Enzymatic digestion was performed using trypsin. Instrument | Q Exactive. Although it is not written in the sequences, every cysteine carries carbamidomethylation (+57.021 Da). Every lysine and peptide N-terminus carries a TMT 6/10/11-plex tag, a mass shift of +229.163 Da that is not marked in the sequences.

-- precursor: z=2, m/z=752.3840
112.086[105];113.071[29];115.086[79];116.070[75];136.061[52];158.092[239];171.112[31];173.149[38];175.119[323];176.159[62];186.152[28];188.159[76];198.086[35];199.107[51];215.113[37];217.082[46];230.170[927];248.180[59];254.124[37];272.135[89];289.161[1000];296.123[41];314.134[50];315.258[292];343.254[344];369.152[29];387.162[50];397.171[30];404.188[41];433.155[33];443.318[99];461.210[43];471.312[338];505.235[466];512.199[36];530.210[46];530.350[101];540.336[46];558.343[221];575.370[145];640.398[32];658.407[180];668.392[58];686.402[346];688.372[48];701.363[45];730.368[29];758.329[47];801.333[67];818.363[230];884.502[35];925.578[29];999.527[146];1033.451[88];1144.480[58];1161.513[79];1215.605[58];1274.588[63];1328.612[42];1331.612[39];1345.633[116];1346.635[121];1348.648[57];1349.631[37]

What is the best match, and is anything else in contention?
LQSQPTDTDGGR
Est. probability: 0.99

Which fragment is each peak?
  175.119 y_1+
  289.161 y_3+
  404.188 y_4+
  505.235 y_5+
  818.363 y_8+
  1033.451 y_10+
  1161.513 y_11+
  343.254 b_1+
  471.312 b_2+
  558.343 b_3+
  686.402 b_4+
  884.502 b_6+
  999.527 b_7+
  1215.605 b_9+
  158.092 y_1-NH3+
  215.113 y_2-NH3+
  272.135 y_3-NH3+
  387.162 y_4-NH3+
  801.333 y_8-NH3+
  1144.480 y_11-NH3+
  540.336 b_3-H2O+
  668.392 b_4-H2O+
  315.258 a_1+
  443.318 a_2+
  530.350 a_3+
  658.407 a_4+
  171.112 int PT-CO
  199.107 int PT
  217.082 int TD
  296.123 int PTD-H2O
  314.134 int PTD
  433.155 int TDTD
  530.210 int PTDTD
  112.086 R-NH3 immonium
  230.170 tag ion

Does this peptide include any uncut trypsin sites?
It has none.

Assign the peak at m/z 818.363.
At m/z 818.363: y_8+, corresponding to the last 8 residues (PTDTDGGR), charge 1+.

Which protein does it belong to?
WD repeat-containing protein 44 (WDR44, Q5JSH3), residues 409 to 420.